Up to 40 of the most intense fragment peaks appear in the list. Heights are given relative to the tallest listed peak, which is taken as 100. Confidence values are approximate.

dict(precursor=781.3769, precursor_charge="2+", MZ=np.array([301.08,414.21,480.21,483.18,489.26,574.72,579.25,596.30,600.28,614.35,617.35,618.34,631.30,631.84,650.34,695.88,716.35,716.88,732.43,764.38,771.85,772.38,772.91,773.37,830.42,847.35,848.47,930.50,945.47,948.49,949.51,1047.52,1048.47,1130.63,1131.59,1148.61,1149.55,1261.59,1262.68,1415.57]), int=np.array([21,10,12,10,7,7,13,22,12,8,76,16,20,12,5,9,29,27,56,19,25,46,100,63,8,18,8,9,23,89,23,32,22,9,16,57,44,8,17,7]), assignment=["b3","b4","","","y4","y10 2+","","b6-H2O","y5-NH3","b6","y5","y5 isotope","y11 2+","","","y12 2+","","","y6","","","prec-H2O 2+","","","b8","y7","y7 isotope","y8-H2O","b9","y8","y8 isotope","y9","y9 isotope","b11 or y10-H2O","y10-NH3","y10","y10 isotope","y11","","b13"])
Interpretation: NGEITVTDDQGREK
Probability correct: 99%
Other contenders: none close
Modified residues: none
Chemical formula: C62H104N20O27
Mass error: +0.8 ppm
Explained intensity: 67%
Bond coverage: 10 of 13
Protein's organism: Acidithiobacillus caldus
Neutral mass: 1560.739 Da
Residues whose order the peaks leave open: N1-G2, G11-E13

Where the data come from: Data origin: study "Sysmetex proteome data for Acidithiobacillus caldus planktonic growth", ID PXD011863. The sample analysed here came from Acidithiobacillus caldus. Experimental condition: material: planktonic cells. For digestion, trypsin was used. These spectra were measured on LTQ Orbitrap Elite. Fragment m/z values are accurate only to about 0.5.